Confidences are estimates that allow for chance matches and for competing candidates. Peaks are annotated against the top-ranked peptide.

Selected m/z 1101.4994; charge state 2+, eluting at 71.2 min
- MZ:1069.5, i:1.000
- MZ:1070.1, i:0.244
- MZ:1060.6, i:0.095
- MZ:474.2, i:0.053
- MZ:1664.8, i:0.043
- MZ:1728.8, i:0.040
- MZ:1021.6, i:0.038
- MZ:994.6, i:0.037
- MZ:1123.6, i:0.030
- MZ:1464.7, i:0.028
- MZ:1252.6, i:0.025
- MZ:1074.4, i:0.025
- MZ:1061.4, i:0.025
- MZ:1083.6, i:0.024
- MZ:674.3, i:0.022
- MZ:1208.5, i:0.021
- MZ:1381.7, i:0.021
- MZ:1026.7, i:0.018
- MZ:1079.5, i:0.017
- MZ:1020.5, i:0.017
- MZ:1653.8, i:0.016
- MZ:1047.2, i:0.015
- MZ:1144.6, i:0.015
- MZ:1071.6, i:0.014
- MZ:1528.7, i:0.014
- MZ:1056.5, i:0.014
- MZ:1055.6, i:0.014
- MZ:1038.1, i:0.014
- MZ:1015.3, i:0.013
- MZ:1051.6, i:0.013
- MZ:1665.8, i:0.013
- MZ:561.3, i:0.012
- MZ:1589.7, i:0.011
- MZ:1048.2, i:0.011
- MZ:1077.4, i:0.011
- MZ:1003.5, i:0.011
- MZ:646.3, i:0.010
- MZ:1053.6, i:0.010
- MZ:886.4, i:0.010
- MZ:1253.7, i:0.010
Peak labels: 994.6 y10 | 1123.6 y11 | 1252.6 y12 | 1381.7 y13 | 1728.8 y16 | 474.2 b2 | 561.3 b3 | 674.3 b4 | 1079.5 b7 | 1208.5 b8 | 1253.7 y12 isotope
Putative IDs: {"[TMT6plex]-EDSIM[Oxidation]EEESTSAVSEASR": 0.90}
Chemical formula: C84[13C]4H145N22[15N]O40S
Theoretical neutral mass: 2200.9844 Da
Mass error: -0.1 ppm
Explained intensity: 14%
Backbone bonds with an ion: 7 of 17
Precursor neutral mass: 2200.984 Da
Residues the ladder does not order: E1-D2, S9-R18

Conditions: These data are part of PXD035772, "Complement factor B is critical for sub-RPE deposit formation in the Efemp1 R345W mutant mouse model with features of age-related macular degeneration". The biological material was derived from Mus musculus. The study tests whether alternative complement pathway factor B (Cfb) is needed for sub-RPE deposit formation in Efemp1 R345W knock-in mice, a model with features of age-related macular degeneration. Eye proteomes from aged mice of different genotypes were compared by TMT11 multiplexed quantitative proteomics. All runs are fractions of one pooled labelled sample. Enzyme used for proteolysis: trypsin. Mass spectrometer Orbitrap Fusion Lumos, fragmentation CID. Fragment masses are of low resolution, good to about 0.5 m/z.